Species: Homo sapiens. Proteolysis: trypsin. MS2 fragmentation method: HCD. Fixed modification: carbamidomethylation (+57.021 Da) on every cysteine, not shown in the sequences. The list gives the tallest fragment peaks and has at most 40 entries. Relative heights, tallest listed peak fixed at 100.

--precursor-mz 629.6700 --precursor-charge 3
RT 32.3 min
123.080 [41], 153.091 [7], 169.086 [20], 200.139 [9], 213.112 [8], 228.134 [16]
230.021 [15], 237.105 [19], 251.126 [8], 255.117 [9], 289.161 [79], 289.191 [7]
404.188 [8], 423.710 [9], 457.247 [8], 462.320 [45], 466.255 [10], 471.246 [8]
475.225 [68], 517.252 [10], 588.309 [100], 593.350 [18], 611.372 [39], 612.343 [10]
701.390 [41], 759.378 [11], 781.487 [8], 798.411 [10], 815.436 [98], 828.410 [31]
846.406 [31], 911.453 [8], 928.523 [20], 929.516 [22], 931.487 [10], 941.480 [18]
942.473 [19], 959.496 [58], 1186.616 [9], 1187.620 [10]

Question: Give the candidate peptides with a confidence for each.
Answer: {"GGHPPAIQ(deam)SLINLLADNR": "good"}

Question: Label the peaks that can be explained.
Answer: {"289.161": "y2", "404.188": "y3", "475.225": "y4", "588.309": "y5", "701.390": "y6", "815.436": "y7", "928.523": "y8", "517.252": "b6", "759.378": "b8", "846.406": "b9", "423.710": "b9 2+", "959.496": "b10", "1186.616": "b12", "798.411": "y7-NH3", "941.480": "b10-H2O", "942.473": "b10-NH3", "471.246": "b10-H2O 2+", "200.139": "int IN-CO", "228.134": "int IN", "1187.620": "b12 M+1"}

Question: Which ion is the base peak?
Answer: m/z 588.309 = y5; the last 5 residues (LADNR), charge 1+.

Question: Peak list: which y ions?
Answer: y2, y3, y4, y5, y6, y7 and y8.